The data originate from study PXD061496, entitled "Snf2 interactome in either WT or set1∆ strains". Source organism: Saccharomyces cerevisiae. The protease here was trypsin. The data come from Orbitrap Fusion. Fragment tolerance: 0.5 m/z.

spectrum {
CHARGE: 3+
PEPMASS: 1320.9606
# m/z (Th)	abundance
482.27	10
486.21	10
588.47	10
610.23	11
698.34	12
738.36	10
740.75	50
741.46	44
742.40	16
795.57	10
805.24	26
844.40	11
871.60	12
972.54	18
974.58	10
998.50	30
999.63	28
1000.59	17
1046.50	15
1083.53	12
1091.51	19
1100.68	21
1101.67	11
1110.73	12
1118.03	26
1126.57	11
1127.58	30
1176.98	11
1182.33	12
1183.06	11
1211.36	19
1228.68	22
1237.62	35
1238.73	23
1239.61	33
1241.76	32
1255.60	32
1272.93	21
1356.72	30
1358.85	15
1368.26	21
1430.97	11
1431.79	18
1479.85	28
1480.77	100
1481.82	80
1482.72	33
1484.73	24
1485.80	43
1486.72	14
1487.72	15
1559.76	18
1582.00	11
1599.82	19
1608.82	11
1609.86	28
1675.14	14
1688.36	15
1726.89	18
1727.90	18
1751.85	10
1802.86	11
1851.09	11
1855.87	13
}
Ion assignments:
486.21,y4
742.40,y6 +QQ
871.60,y7 +Q[Deamidated]
1127.58,y9 +QQ
1255.60,y10 +Q
1480.77,y12 +PQ
1608.82,y13 +Q
1118.03,y18^2
1182.33,y19^2 +Q
588.47,b5
844.40,b7 +QQ
972.54,b8 +Q
1100.68,b9 +Q
1228.68,b10 +Q
1356.72,b11 +Q
1484.73,b12 +Q
1726.89,b14 +NQ
1176.98,b19^2
1237.62,y10-H2O
698.34,b6-H2O
1083.53,b9-NH3
1101.67,b9+i
1238.73,y10-H2O+i
1727.90,b14+i
Candidates, best first:
  FQALQQQQQQQQNQQQQNQQPQQQQQ[Deamidated]QQQNPK (confidence 0.45)
  FQALQQQQQQQQNQQQQNQQPQQQQQQQ[Deamidated]QNPK (confidence 0.15)
  FQALQQQQQQQQNQQQQNQQPQQQQQQ[Deamidated]QQNPK (confidence 0.15)
  FQALQQQQQQQQNQQQQNQQPQQQQQQQQN[Deamidated]PK (confidence 0.05)
  something unlisted (confidence 0.20)
Positional isomers that this scan does not fully resolve.
Observed mass: 3959.860 Da